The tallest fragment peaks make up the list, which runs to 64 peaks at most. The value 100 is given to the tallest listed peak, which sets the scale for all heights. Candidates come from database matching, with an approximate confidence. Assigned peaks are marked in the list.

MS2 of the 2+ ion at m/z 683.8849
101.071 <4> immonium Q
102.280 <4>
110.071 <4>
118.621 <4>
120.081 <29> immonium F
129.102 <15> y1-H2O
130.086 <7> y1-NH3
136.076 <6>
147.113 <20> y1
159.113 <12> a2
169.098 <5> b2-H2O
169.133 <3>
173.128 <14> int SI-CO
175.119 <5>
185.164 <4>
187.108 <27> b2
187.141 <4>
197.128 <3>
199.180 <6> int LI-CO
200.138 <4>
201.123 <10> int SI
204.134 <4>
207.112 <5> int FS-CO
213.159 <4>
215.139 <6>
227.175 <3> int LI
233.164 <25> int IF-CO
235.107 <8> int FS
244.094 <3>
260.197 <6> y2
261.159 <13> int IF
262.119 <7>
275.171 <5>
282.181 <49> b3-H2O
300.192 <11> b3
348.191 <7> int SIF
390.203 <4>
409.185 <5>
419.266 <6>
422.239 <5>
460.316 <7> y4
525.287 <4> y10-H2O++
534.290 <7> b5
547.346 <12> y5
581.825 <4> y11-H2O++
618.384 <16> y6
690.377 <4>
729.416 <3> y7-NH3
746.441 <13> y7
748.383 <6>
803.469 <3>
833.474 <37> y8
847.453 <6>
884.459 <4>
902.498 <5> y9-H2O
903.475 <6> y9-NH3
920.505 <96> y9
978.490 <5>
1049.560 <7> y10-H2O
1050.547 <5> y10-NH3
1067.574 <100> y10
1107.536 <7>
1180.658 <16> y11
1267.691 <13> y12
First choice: VSIFSSQASSLIK, probability 99%
Mods: none | Molecular formula: C61H103N15O20 | Observed mass: 1365.755 Da

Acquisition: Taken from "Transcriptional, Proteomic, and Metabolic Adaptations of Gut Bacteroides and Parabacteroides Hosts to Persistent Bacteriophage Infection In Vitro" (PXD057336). Protease for the digest: trypsin. Precursors were fragmented using HCD; instrument: Orbitrap Exploris 480.